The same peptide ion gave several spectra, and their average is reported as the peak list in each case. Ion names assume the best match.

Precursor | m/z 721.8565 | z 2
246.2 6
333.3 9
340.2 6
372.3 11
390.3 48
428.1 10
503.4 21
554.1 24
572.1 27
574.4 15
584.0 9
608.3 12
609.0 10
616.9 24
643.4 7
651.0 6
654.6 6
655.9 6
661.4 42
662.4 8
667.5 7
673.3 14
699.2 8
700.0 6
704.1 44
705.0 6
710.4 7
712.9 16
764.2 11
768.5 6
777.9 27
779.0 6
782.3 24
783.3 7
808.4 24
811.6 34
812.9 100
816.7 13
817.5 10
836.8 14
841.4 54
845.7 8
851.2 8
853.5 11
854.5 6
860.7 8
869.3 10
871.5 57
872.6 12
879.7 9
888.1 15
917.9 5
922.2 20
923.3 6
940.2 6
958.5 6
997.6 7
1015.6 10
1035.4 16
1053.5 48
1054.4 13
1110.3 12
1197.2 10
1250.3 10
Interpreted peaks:
* 246.2 = y2
* 333.3 = y3
* 390.3 = y4
* 428.1 = b4
* 503.4 = y5
* 554.1 = b6-H2O
* 572.1 = b6
* 574.4 = y6
* 616.9 = y13++
* 643.4 = y7-H2O
* 661.4 = y7
* 662.4 = y7 13C
* 712.9 = precursor-H2O++
* 764.2 = b8-H2O
* 782.3 = b8
* 783.3 = b8 13C
* 851.2 = b9-H2O
* 853.5 = y9-H2O
* 869.3 = b9
* 871.5 = y9
* 872.6 = y9 13C
* 958.5 = y10
* 997.6 = y11-H2O
* 1015.6 = y11
* 1035.4 = b11-H2O
* 1053.5 = b11
* 1054.4 = b11 13C
First choice: Q[Gln->pyro-Glu]VGC[Carbamidomethyl]GSPLSALGSAR (confidence 0.99)
Modified residues: cyclisation to pyroglutamate on Q1 and carbamidomethylation on C4
Matched intensity: 47%
Bonds covered: 10 of 14
Order not shown by the fragments: Q1-V2, G3-C4, P7-L8, A14-R15

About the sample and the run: Derived from Gallus gallus. The spectra were recorded with CID fragmentation. Fragment masses are of low resolution, good to about 0.5 m/z.